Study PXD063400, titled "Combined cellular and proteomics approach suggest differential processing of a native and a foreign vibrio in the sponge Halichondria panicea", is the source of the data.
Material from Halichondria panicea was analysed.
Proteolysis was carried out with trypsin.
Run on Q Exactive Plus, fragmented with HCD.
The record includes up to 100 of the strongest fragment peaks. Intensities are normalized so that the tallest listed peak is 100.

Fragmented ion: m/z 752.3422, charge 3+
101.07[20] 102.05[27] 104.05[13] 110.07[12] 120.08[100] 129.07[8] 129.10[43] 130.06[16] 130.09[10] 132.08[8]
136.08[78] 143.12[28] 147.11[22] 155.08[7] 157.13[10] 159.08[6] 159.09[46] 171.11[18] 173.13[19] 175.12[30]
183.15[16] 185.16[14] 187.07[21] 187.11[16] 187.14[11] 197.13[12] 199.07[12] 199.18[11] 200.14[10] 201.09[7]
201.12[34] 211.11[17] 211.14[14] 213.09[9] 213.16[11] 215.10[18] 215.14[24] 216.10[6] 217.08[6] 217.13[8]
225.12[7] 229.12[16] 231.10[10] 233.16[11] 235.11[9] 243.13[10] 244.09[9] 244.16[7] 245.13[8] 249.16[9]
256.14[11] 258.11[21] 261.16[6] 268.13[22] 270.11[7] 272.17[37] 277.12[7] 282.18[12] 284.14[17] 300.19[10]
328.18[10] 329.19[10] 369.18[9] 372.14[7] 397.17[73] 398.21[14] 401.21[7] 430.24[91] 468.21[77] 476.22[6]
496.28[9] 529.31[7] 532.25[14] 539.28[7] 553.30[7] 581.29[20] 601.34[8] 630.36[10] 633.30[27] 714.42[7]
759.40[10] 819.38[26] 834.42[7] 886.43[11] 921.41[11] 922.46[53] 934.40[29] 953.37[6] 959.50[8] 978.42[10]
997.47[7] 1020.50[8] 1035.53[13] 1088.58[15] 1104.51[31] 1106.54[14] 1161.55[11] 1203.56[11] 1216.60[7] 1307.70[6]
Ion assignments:
175.12	y1+
272.17	y2+
401.21	y3+
532.25	y4+
633.30	y5+
819.38	y6+
934.40	y7+
1104.51	y9+
243.13	b2+
953.37	b8+
225.12	b2-H2O+
102.05	a1+
215.14	a2+
104.05	imm. M
136.08	imm. Y
159.09	imm. W
Assignment: ELSDTEYDVVGLDWTMEPR (99%)
PTMs: none
Intensity explained: 23%
Bond coverage: 10 of 18
Source protein: Uroporphyrinogen decarboxylase (A0A6C0SMX0)
Measured neutral mass: 2254.005 Da